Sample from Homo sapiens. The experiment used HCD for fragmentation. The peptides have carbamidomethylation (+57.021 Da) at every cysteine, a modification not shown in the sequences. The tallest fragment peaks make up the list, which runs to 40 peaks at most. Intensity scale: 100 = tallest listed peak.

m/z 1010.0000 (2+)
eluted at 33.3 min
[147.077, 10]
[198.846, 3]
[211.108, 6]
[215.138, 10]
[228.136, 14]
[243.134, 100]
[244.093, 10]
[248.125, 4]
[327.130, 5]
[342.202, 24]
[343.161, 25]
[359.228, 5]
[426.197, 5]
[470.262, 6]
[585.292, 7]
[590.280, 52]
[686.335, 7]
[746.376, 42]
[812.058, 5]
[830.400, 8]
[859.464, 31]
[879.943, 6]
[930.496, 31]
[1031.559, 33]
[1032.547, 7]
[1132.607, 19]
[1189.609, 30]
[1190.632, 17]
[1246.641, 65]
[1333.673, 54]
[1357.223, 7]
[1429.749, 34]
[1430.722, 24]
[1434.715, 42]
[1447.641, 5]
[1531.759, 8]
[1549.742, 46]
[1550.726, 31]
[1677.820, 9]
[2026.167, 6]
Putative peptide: IEVQDTSGGTTALRPSASTQ - good, 90%
Modified residues: none; Molecular formula: C82H139N25O34; Calculated monoisotopic mass: 2017.9916 Da; Matched intensity: 85%; Measured neutral mass: 2017.985 Da
Peak labels: y1 147.077 | y2 248.125 | y6 590.280 | y7 746.376 | y8 859.464 | y9 930.496 | y10 1031.559 | y11 1132.607 | y12 1189.609 | y13 1246.641 | y14 1333.673 | y15 1434.715 | y16 1549.742 | y17 1677.820 | b2 243.134 | b3 342.202 | b4 470.262 | b5 585.292 | b6 686.335 | b8 830.400 | b14 1429.749 | y16-H2O 1531.759 | y18-H2O²⁺ 879.943 | a2 215.138 | int VQ 228.136 | int QD 244.093 | int VQD 343.161